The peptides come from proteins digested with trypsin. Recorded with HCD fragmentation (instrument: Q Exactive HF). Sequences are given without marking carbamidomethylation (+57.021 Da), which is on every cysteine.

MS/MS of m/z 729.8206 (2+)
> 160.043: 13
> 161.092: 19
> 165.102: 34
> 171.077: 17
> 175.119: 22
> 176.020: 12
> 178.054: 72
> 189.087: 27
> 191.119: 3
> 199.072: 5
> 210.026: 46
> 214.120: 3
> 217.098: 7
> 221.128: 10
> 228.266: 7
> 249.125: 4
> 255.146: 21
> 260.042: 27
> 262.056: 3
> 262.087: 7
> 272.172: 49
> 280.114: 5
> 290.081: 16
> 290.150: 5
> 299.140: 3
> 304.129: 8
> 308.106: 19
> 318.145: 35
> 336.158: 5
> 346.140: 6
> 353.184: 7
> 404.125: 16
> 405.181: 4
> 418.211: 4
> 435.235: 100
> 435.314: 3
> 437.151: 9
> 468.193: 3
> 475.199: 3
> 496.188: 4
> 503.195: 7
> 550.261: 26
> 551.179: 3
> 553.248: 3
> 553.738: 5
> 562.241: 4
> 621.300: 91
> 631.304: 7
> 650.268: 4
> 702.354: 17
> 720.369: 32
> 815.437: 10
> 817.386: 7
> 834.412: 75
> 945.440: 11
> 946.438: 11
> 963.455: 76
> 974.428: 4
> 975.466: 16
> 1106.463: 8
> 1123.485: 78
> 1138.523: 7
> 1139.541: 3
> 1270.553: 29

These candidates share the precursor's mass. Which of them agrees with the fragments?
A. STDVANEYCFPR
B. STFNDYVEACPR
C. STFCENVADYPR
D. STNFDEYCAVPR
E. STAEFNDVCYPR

C fits best. b and y ions matched: 4 for A, 7 for B, 14 for C, 4 for D and 7 for E.

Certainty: firm
Peak assignments:
a2: 161.092
b2-H2O: 171.077
y1: 175.119
b2: 189.087
int NV: 214.120
int TF-CO: 221.128
int TF: 249.125
y2-NH3: 255.146
int CE-CO: 262.087
y2: 272.172
int FC-CO: 280.114
int CE: 290.081
int FC: 308.106
b3-H2O: 318.145
b3: 336.158
int CEN: 404.125
y3-NH3: 418.211
y3: 435.235
int FCE: 437.151
a4: 468.193
b4: 496.188
int CENV: 503.195
y4: 550.261
y9-NH3(2+): 553.738
y9(2+): 562.241
y5: 621.300
y6-H2O: 702.354
y6: 720.369
y7-NH3: 817.386
y7: 834.412
y8-H2O: 945.440
y8-H2O+i: 946.438
y8: 963.455
y9-NH3: 1106.463
y9: 1123.485
y10: 1270.553